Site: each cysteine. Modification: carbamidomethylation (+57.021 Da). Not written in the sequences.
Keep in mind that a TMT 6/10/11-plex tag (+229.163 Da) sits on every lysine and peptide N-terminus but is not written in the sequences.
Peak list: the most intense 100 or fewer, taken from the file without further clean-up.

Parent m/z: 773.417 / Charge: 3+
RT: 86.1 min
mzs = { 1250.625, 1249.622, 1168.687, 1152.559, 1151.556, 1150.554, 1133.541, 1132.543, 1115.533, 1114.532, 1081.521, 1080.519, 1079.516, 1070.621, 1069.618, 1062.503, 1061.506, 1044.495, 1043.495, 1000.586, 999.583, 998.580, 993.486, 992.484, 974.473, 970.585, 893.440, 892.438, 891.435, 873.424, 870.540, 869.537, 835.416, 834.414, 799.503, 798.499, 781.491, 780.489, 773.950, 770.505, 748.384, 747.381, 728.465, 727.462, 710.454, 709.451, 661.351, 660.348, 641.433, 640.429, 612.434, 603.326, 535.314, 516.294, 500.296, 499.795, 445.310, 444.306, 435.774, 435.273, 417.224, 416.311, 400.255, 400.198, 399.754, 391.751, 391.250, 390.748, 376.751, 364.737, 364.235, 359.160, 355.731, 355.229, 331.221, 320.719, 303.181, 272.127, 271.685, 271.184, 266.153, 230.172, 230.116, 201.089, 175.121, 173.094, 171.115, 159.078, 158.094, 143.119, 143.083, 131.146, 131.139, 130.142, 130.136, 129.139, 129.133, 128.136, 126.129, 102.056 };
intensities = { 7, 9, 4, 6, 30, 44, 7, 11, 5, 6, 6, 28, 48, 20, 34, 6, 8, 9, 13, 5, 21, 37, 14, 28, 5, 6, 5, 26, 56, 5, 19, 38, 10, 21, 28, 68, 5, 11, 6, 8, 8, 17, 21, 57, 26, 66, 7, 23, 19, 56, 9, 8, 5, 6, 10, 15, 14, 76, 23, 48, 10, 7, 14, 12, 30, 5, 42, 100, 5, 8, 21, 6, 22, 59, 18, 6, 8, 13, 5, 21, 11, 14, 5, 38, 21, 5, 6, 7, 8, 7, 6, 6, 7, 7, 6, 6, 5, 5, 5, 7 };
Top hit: TLPVSAAEAVASTGSSGSVNGAR - very strong, 99%
Calculated mass: 2317.2077 Da
Intensity explained: 73%
Bond coverage: 20 of 22
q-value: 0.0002
Source protein: Reductive dehalogenase (Dhaf_0713, B8FVZ1)
Organism: Desulfitobacterium hafniense
Measured neutral mass: 2317.229 Da
Stretches of unproven order: P3-V4, G21-A22
Interpreted peaks:
- 175.121: y1
- 303.181: y3
- 417.224: y4
- 516.294: y5
- 603.326: y6
- 660.348: y7
- 747.381: y8
- 834.414: y9
- 891.435: y10
- 992.484: y11
- 1079.516: y12
- 1150.554: y13
- 1249.622: y14
- 331.221: b1
- 444.306: b2
- 640.429: b4
- 727.462: b5
- 798.499: b6
- 869.537: b7
- 998.580: b8
- 1069.618: b9
- 1168.687: b10
- 158.094: y1-NH3
- 400.198: y4-NH3
- 873.424: y10-H2O
- 974.473: y11-H2O
- 1061.506: y12-H2O
- 1132.543: y13-H2O
- 709.451: b5-H2O
- 780.489: b6-H2O
- 416.311: a2
- 612.434: a4
- 770.505: a6
- 970.585: a8
- 143.083: int AA
- 143.119: int AV-CO
- 159.078: int SA
- 171.115: int AV
- 173.094: int AE-CO
- 201.089: int AE
- 230.116: int SAA
- 272.127: int AAE
- 359.160: int SAAE
- 102.056: E immonium
- 230.172: tag ion
- 126.129: tag reporter
- 128.136: tag reporter
- 129.133: tag reporter
- 129.139: tag reporter
- 130.136: tag reporter
- 130.142: tag reporter
- 131.139: tag reporter
- 131.146: tag reporter
- 445.310: b2 iso1
- 641.433: b4 iso1
- 661.351: y7 iso1
- 710.454: b5-H2O iso1
- 728.465: b5 iso1
- 748.384: y8 iso1
- 781.491: b6-H2O iso1
- 799.503: b6 iso1
- 835.416: y9 iso1
- 870.540: b7 iso1
- 892.438: y10 iso1
- 893.440: y10 iso2
- 993.486: y11 iso1
- 999.583: b8 iso1
- 1000.586: b8 iso2
- 1062.503: y12-H2O iso1
- 1070.621: b9 iso1
- 1080.519: y12 iso1
- 1081.521: y12 iso2
- 1133.541: y13-H2O iso1
- 1151.556: y13 iso1
- 1152.559: y13 iso2
- 1250.625: y14 iso1

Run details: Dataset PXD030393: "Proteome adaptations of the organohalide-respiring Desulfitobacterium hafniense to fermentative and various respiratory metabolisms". The sample was taken from Desulfitobacterium hafniense DCB-2. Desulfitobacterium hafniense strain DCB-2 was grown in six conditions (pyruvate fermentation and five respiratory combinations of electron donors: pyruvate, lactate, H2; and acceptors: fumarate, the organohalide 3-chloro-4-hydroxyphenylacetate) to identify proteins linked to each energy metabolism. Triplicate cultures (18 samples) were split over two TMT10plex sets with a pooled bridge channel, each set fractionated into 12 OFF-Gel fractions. Conditions of this sample: strain: DCB-2; material: cells; extract: OFF-Gel peptide fraction; fraction: 07. Enzyme: trypsin. Fragmentation by HCD; spectra measured on Orbitrap Fusion Lumos.